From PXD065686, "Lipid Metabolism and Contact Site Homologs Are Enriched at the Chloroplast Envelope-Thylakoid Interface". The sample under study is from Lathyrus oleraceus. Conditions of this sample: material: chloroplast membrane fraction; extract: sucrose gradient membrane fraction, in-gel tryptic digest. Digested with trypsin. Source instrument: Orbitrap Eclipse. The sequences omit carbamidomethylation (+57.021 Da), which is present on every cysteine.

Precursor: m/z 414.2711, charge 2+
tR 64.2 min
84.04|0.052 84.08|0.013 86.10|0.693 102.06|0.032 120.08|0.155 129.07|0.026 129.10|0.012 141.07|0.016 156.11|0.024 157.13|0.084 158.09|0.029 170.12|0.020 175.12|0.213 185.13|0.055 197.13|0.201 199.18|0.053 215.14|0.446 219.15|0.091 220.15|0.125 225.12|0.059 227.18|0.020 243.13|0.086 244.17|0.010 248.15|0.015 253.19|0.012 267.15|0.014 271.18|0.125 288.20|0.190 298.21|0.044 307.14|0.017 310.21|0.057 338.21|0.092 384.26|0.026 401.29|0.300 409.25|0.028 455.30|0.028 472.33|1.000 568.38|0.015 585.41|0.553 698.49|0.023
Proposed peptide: ELIAIIR
P(correct): 0.99
Alternative assignments: n/a
Modifications: none; Calculated monoisotopic mass: 826.5276 Da; Mass error: +0.0 ppm; Explained intensity: 84%; Measured neutral mass: 826.528 Da
Explained peaks:
84.04,immonium E-H2O
86.10,immonium L/I
102.06,a1
157.13,internal IA-CO
158.09,y1-NH3
175.12,y1
185.13,internal IA
199.18,internal LI-CO
215.14,a2
225.12,b2-H2O
227.18,internal LI
243.13,b2
271.18,y2-NH3
288.20,y2
298.21,internal LIA
338.21,b3-H2O
384.26,y3-NH3
401.29,y3
409.25,b4-H2O
455.30,y4-NH3
472.33,y4
568.38,y5-NH3
585.41,y5
698.49,y6